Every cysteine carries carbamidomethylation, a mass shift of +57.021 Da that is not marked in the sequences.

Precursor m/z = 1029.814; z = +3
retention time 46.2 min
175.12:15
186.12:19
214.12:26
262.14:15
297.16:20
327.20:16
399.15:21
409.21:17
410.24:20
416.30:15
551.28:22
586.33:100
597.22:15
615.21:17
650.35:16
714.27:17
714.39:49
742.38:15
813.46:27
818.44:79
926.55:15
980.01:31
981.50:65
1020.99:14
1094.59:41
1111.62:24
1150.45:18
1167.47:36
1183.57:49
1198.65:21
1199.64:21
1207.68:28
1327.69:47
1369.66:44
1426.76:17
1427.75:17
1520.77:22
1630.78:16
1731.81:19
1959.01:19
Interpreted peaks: 262.14 y2; 297.16 internal QAP; 399.15 internal PGED; 409.21 y3; 410.24 internal PQAI; 818.44 y7; 981.50 y8; 1094.59 y9; 1150.45 b11-NH3; 1167.47 b11; 1207.68 y10
Assignment: WNYDGSSTGQAPGEDSEVILYPQAIFKD (strong, 90%)
PTMs: none; Molecular formula: C138H199N33O48; Intensity explained: 33%; Cleavages seen: 7 of 27; Peptide ends: one end was not made by the enzyme; Order taken from the database: W1-A11, P12-V18, P22-I25, K27-D28

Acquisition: Organism: Nicotiana benthamiana. Sample conditions: material: leaf; treatment: AZD-8055 (TOR inhibitor); dose: 10 µM. Proteins were digested with trypsin. The instrument in this experiment was Q Exactive; ions were fragmented by HCD.